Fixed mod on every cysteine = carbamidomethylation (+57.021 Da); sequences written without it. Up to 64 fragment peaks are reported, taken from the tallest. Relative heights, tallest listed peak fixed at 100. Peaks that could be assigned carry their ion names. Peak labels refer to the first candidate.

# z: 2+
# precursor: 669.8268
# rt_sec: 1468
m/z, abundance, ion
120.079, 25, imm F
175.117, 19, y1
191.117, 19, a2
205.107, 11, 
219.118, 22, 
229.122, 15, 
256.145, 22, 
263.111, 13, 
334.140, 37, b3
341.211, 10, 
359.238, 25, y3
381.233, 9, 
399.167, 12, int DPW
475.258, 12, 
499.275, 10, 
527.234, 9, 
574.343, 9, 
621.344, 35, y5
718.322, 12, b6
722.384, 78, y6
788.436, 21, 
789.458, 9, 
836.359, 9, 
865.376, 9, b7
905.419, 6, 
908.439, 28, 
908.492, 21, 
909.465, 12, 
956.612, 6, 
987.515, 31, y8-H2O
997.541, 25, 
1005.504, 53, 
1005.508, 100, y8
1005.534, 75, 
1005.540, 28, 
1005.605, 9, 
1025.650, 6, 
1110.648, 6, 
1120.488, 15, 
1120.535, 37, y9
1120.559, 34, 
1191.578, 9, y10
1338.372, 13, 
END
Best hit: FADPWTFDLAR, 99%
Formula: C64H87N15O17
Theoretical neutral mass: 1337.6404 Da
Error: -1.0 ppm
Bond coverage: 8 of 10
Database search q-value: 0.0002
Precursor neutral mass: 1337.639 Da

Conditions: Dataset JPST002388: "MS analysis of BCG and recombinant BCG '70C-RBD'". The digestion used trypsin. The experiment used TripleTOF 5600 as its mass spectrometer.